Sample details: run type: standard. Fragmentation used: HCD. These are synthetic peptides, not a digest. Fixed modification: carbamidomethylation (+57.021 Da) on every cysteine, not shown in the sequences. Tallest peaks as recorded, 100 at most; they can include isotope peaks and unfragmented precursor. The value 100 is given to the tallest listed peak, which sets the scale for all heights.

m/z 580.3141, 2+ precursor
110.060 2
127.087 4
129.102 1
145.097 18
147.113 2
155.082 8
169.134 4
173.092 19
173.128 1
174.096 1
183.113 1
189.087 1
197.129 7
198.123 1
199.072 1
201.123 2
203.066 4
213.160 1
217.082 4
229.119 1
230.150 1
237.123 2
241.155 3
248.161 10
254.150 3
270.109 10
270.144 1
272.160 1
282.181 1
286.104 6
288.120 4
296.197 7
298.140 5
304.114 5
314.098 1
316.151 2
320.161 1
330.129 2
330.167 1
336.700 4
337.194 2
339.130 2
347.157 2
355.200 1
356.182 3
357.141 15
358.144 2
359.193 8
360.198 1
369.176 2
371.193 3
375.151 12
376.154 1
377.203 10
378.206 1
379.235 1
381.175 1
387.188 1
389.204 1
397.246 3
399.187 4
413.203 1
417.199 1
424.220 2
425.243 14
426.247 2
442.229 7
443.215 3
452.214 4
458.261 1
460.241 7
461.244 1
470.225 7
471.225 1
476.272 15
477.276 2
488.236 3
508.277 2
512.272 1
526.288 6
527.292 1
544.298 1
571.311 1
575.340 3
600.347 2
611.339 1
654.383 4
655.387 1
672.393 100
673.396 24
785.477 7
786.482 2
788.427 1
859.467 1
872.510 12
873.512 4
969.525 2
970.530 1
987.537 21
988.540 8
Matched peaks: 147.113 y1, 248.161 y2, 377.203 y3, 476.272 y4, 575.340 y5, 672.393 y6, 336.700 y6 2+, 785.477 y7, 872.510 y8, 987.537 y9, 173.092 b2, 288.120 b3, 375.151 b4, 488.236 b5, 129.102 y1-H2O, 230.150 y2-H2O, 359.193 y3-H2O, 458.261 y4-H2O, 654.383 y6-H2O, 969.525 y9-H2O, 155.082 b2-H2O, 270.109 b3-H2O, 357.141 b4-H2O, 470.225 b5-H2O, 145.097 a2, 347.157 a4, 460.241 a5, 571.311 precursor-H2O 2+, 169.134 int. PV-CO, 173.128 int. SL-CO, 183.113 int. SL-H2O, 189.087 int. TD-CO, 197.129 int. PV, 199.072 int. TD-H2O, 201.123 int. SL, 203.066 int. DS, 217.082 int. TD, 229.119 int. VE, 286.104 int. TDS-H2O, 296.197 int. PVV, 298.140 int. DSL-H2O, 304.114 int. TDS, 316.151 int. DSL, 330.167 int. VET, 397.246 int. SLPV, 413.203 int. DSLP, 417.199 int. TDSL, 425.243 int. PVVE, 526.288 int. PVVET, 174.096 b2 iso1, 358.144 b4-H2O iso1, 360.198 y3-H2O iso1, 376.154 b4 iso1, 378.206 y3 iso1, 426.247 int. PVVE iso1, 461.244 a5 iso1, 471.225 b5-H2O iso1, 477.276 y4 iso1, 527.292 int. PVVET iso1, 655.387 y6-H2O iso1, 673.396 y6 iso1, 786.482 y7 iso1, 873.512 y8 iso1, 970.530 y9-H2O iso1, 988.540 y9 iso1
Rank 1: ATDSLPVVETK
Estimated confidence: 0.99
Intensity explained: 86%
Neutral mass: 1158.614 Da
Residues the ladder does not order: A1-T2